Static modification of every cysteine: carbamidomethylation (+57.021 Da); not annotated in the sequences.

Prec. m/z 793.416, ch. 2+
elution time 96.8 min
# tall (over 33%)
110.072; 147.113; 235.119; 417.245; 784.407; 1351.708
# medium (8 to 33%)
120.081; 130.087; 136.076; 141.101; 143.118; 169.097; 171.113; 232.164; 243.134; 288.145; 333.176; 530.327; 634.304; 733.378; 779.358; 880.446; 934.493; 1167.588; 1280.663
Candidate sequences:
  HPALSSLFVSVDGEK (99%)
PTMs: none | Formula: C71H112N18O23 | Calculated mass: 1584.8148 Da | Source protein: Alanine--tRNA ligase (CHLRE_02g143200v5, A0A2K3E3Y9) | Protein positions: 1084-1098 | Measured neutral mass: 1584.817 Da
Interpreted peaks:
m/z 110.072: imm(H)
m/z 120.081: imm(F)
m/z 130.087: y_1-NH3
m/z 141.101: int(PA-CO)
m/z 147.113: y_1
m/z 169.097: int(PA)
m/z 235.119: b_2
m/z 288.145: b_3-H2O
m/z 333.176: y_3
m/z 634.304: y_6
m/z 733.378: y_7
m/z 784.407: prec-H2O 2+
m/z 880.446: y_8
m/z 1167.588: y_11
m/z 1280.663: y_12
m/z 1351.708: y_13

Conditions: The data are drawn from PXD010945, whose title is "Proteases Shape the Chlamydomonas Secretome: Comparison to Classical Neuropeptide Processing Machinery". The sample was prepared from Chlamydomonas reinhardtii. Recorded for this sample: material: soluble secretome of mating gametes; extract: SDS-PAGE gel slice, tryptic digest. Digestion was done with trypsin. Analysis was carried out on Orbitrap Fusion.